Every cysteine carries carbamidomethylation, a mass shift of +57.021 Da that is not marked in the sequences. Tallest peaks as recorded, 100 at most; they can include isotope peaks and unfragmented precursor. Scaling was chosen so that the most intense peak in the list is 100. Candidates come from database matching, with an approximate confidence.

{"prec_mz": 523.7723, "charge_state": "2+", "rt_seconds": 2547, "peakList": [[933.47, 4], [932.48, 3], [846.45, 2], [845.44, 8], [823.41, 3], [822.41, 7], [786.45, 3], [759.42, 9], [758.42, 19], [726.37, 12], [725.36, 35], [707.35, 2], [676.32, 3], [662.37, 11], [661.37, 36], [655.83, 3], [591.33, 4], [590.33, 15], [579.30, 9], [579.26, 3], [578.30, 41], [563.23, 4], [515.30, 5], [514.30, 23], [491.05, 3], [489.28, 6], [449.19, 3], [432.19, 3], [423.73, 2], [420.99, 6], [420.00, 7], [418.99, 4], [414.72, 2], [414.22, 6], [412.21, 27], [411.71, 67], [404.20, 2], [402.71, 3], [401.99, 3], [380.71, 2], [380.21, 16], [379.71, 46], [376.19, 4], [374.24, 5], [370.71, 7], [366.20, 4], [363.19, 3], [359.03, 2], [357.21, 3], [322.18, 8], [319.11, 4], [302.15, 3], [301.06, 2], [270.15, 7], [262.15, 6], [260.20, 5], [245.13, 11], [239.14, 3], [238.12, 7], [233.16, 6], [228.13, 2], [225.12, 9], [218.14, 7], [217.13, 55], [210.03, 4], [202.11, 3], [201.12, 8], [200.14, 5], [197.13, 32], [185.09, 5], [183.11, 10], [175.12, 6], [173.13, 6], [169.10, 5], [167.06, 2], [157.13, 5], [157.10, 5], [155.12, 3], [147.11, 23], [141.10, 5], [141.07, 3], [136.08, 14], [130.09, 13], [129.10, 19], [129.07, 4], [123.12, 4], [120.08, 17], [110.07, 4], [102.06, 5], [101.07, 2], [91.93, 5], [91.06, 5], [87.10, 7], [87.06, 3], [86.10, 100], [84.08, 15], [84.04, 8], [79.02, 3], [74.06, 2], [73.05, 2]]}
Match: [Gln->pyro-Glu]-QLPFGM[Oxidation]NLK (99%)
Molecular formula: C48H75N11O13S | Share of listed intensity explained: 67% | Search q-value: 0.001 | From protein: Imidazole glycerol phosphate synthase subunit HisH (hisH, A3DJF5) | Position in protein: 108-116 | Order not fixed by the main ion series: Q1-L2, G5-M6
Fragment annotation:
ion	m/z
y1	147.11
y2	260.20
y3	374.24
y5	578.30
y6	725.36
y6²⁺	363.19
y7	822.41
y7²⁺	411.71
b2	225.12
b3	322.18
y1-H2O	129.10
y1-NH3	130.09
y3-NH3	357.21
y5-CH4SO	514.30
y7-CH4SO²⁺	379.71
a1	84.04
a2	197.13
internal NL-CO	200.14
internal PF-CO	217.13
internal NL	228.13
internal PF	245.13
internal PFG	302.15
internal GM[Oxidation]N	319.11
internal GM[Oxidation]NL	432.19
internal PFGM[Oxidation]	449.19
internal PFGM[Oxidation]N	563.23
internal PFGM[Oxidation]NL	676.32
imm(K-NH3)	84.08
imm(L/I)	86.10
imm(N)	87.06
imm(Q)	101.07
imm(F)	120.08
imm(L/I) isotope	87.10
internal PF-CO isotope	218.14
y7-CH4SO²⁺ isotope	380.21
y7-CH4SO²⁺ 2nd isotope	380.71
y7²⁺ isotope	412.21
y5-CH4SO isotope	515.30
y5 isotope	579.30
y6 isotope	726.37
y7 isotope	823.41
Probable second peptide in the scan: LSSPATLNSR (2+), giving y1 175.12, b2 201.12, y2 262.15, y3 376.19, y4 489.28, y5 590.33, y6 661.37, y7 758.42, y8 845.44, y9 932.48

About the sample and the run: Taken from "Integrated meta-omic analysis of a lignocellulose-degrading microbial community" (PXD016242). The sample: organism: SEM1b microbial consortium (Ruminiclostridium thermocellum, Coprothermobacter proteolyticus, Methanothermobacter thermautotrophicus and others); material: cells from culture; medium: spruce cellulose medium; time: 13 h. Cleaved with trypsin. MS instrument: Q Exactive | fragmentation: HCD.